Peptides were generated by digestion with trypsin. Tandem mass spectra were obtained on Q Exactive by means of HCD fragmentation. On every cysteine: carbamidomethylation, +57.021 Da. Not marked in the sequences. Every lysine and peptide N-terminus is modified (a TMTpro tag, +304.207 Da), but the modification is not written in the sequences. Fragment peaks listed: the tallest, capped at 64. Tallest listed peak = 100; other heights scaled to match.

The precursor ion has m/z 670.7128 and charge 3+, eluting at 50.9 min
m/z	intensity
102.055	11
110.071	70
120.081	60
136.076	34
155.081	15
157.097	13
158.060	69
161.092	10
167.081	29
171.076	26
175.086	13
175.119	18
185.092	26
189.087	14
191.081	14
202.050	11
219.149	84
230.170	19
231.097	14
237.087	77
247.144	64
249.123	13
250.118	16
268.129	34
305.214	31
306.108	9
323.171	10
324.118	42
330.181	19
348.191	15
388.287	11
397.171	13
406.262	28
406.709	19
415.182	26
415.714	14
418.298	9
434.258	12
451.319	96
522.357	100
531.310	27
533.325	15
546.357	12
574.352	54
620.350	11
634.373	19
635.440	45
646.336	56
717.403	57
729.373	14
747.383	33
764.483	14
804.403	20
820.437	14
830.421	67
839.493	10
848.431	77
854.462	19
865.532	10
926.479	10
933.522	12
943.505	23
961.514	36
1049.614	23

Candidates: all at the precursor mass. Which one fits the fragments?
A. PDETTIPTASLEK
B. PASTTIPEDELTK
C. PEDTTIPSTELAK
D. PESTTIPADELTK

It is C, PEDTTIPSTELAK. b and y ions matched: 6 for A, 1 for B, 11 for C and 4 for D.

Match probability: 0.99
Fragment assignments: 451.319 is y1; 522.357 is y2; 635.440 is y3; 764.483 is y4; 865.532 is y5; 1049.614 is y7; 531.310 is b2; 646.336 is b3; 747.383 is b4; 848.431 is b5; 961.514 is b6; 729.373 is b4-H2O; 830.421 is b5-H2O; 943.505 is b6-H2O; 820.437 is a5; 933.522 is a6; 415.182 is int. PSTE; 102.055 is imm E; 305.214 is cleaved tag